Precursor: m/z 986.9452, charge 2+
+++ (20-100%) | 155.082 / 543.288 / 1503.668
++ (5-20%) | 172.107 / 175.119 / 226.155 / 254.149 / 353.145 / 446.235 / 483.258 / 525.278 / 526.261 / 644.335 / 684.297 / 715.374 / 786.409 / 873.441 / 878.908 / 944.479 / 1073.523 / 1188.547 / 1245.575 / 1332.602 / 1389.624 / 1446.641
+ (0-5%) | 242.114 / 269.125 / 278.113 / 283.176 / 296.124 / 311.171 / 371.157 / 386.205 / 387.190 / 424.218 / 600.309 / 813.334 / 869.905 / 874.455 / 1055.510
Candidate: ESPGVGGGSGDEASAATPPSSR
ID confidence: confident
Runners-up: -
Precursor mass error: -0.6 ppm | Bond coverage: 17 of 21
Marked peaks: 543.288 y5, 1503.668 y17, 155.082 PG internal, 1073.523 y11, 526.261 y5-NH3, 873.441 y9, 944.479 y10, 644.335 y6, 254.149 PGV internal, 786.409 y8, 1446.641 y16, 715.374 y7, 1245.575 y13, 878.908 y20(2+), 1389.624 y15, 446.235 y4, 353.145 b4-H2O, 1332.602 y14, 175.119 y1, 1188.547 y12, 525.278 y5-H2O, 311.171 PGVG internal, 371.157 b4, 869.905 y20-H2O(2+), 242.114 SPG internal, 296.124 b3-H2O, 1055.510 y11-H2O

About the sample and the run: Fragmentation: HCD. Sample: chemically synthesised peptides.